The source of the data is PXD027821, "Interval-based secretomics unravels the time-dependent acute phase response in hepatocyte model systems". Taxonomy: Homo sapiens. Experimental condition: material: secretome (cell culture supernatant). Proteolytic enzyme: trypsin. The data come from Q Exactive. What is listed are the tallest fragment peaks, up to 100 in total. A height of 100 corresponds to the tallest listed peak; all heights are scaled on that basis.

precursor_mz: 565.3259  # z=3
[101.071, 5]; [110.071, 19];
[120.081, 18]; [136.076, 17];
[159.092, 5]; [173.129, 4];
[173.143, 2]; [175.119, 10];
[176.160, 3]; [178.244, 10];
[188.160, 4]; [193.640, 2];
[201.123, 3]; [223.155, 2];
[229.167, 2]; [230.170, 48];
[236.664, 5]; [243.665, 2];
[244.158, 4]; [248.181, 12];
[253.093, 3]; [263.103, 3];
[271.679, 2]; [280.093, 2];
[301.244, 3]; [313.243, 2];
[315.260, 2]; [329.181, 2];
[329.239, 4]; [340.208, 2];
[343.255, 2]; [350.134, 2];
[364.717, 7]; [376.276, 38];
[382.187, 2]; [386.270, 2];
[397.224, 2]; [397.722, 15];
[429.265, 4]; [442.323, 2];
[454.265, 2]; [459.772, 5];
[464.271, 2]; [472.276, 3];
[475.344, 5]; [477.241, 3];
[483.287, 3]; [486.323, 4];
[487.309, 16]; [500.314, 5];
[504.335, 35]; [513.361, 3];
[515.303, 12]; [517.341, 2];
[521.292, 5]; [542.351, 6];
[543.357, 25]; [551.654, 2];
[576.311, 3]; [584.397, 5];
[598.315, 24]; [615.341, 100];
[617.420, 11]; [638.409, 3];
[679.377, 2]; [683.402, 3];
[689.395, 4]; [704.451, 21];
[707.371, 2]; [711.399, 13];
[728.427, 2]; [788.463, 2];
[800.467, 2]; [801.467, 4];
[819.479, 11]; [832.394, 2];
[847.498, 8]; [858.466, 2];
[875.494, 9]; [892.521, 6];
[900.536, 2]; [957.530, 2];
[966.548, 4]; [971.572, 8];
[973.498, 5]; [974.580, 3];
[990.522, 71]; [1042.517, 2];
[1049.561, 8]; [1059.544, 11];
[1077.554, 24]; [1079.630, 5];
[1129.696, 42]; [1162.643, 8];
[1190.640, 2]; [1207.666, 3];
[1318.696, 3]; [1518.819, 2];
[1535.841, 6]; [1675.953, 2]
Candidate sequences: {"[+229.1629]-RNDIFDSLQK[+229.1629]": 0.99}
Modified residues: a TMT 6/10/11-plex tag on the N-terminus and a TMT 6/10/11-plex tag on K10
Elemental formula: C69[13C]8H126N18[15N]2O22
Monoisotopic mass: 1692.9565 Da
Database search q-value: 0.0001
Fragment matches: 376.276 y1, 504.335 y2, 617.420 y3, 704.451 y4, 819.479 y5, 966.548 y6, 1079.630 y7, 386.270 b1, 193.640 b1^2, 500.314 b2, 615.341 b3, 728.427 b4, 364.717 b4^2, 875.494 b5, 990.522 b6, 1077.554 b7, 1190.640 b8, 1318.696 b9, 486.323 y2-H2O, 487.309 y2-NH3, 244.158 y2-NH3^2, 801.467 y5-H2O, 483.287 b2-NH3, 598.315 b3-NH3, 711.399 b4-NH3, 858.466 b5-NH3, 973.498 b6-NH3, 1059.544 b7-H2O, 847.498 a5, 1049.561 a7, 1162.643 a8, 173.129 internal-SL-CO, 201.123 internal-SL, 263.103 internal-FD, 329.181 internal-SLQ, 350.134 internal-FDS, 101.071 imm(Q), 120.081 imm(F), 230.170 cleaved tag